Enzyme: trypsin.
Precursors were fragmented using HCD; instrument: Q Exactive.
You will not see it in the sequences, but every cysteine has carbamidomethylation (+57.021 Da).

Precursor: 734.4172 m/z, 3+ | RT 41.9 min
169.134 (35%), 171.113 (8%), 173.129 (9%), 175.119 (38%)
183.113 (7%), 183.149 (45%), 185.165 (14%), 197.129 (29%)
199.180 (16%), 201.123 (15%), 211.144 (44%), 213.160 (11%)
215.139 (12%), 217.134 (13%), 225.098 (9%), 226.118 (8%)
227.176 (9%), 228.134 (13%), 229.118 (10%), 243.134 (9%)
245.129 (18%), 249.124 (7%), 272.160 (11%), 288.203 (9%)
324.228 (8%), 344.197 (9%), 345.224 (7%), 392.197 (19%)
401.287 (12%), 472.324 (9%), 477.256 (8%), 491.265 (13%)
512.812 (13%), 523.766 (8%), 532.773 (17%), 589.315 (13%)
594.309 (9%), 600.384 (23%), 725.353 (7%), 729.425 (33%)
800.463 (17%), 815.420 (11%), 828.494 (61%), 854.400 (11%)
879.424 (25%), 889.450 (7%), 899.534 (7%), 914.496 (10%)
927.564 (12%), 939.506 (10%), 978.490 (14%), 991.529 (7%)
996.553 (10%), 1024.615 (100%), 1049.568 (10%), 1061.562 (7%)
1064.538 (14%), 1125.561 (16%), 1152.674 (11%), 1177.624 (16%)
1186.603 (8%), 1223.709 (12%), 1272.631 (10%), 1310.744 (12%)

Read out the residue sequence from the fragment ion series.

With a charge of 3+, the precursor at m/z 734.4172 amounts to 2200.230 Da as a neutral molecule.

y series from the C-terminal end, starting value H2O + H+ (19.018):
y1 175.119: +156.101 = R
y2 288.203: +113.084 = L/I
y3 401.287: +113.084 = L/I
y4 472.324: +71.037 = A
y5 600.384: +128.060 = Q
y6 729.425: +129.041 = E
y7 828.494: +99.069 = V
y8 927.564: +99.070 = V
y9 1024.615: +97.051 = P
y10 1152.674: +128.059 = Q
y11 1223.709: +71.035 = A
y12 1310.744: +87.035 = S
MH+ exceeds the last y ion by 890.49, corresponding to unidentified residues

b ladder, starting at 1.007 for a proton, read from the N-terminus:
b2 211.144: +210.137 = maybe L/I + P; order not shown
b3 324.228: +113.084 = L/I
b(n) 1049.568: +725.340 = unidentified residues
b(n) 1177.624: +128.056 = Q

The complement of y 1310.744 lies 567.27 from b 324.228: unidentified residues

These steps get as far as [gap 210.137]L[gap 567.27]SAQPVVEQALLR, leaving the gaps open. L = Leu or Ile.

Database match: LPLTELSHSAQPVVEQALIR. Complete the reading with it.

210.137: LP, 210.137 by calculation
567.27: TELSH, 567.265 by calculation
The peptide's calculated mass is 2200.222 Da.

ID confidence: 99%
Marked peaks:
- 1024.615: y9
- 828.494: y7
- 183.149: a2
- 211.144: b2
- 175.119: y1
- 169.134: internal PV-CO
- 729.425: y6
- 197.129: internal PV
- 600.384: y5
- 1177.624: b11
- 199.180: internal LI-CO
- 201.123: internal LS
- 589.315: b11++
- 512.812: y9++
- 1223.709: y11
- 927.564: y8
- 1310.744: y12
- 401.287: y3
- 215.139: internal LT
- 1152.674: y10
- 229.118: internal VE
- 1049.568: b10
- 939.506: y17++
- 288.203: y2
- 225.098: internal SH
- 173.129: internal LS-CO
- 243.134: internal EL
- 472.324: y4
- 227.176: internal LI
- 226.118: internal QP
- 324.228: b3
- 183.113: internal LS-H2O